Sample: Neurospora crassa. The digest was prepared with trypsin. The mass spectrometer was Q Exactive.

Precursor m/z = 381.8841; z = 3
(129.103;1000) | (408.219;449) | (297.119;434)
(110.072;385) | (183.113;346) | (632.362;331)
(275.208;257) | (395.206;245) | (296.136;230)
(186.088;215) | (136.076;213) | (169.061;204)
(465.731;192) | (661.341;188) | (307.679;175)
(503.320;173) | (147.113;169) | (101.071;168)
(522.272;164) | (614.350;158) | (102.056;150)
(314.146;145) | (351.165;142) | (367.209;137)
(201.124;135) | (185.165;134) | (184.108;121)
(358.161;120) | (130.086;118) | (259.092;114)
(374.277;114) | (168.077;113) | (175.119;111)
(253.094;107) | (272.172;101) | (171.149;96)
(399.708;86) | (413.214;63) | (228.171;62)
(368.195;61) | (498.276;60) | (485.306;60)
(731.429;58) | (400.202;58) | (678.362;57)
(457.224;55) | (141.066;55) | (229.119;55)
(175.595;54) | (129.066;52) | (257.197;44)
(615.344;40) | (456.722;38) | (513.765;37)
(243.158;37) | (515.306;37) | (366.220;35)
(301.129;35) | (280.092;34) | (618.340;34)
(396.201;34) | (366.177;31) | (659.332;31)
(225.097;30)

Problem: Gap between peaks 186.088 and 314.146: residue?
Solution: Delta = 128.058; match: glutamine (Q) (residue mass 128.059).

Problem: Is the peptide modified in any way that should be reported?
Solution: Negative.

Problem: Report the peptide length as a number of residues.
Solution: Length: 10 residues.

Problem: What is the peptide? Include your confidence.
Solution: QGQVVEEVKK
Confidence: 0.99

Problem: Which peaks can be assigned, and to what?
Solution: 147.113 (y1), 275.208 (y2), 374.277 (y3), 503.320 (y4), 632.362 (y5), 731.429 (y6), 366.220 (y6++), 186.088 (b2), 314.146 (b3), 413.214 (b4), 129.103 (y1-H2O), 130.086 (y1-NH3), 257.197 (y2-H2O), 485.306 (y4-H2O), 243.158 (y4-H2O++), 614.350 (y5-H2O), 307.679 (y5-H2O++), 168.077 (b2-H2O), 169.061 (b2-NH3), 296.136 (b3-H2O), 297.119 (b3-NH3), 395.206 (b4-H2O), 101.071 (a1), 358.161 (internal-VEE), 102.056 (E immonium)

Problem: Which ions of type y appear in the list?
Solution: y1, y2, y3, y4, y5 and y6.

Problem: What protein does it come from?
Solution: 40S ribosomal protein S8 (NCU08500, V5IPM8), residues 129 to 138.

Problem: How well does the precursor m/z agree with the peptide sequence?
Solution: With a calculated m/z of 381.8838, the error comes to +0.8 ppm.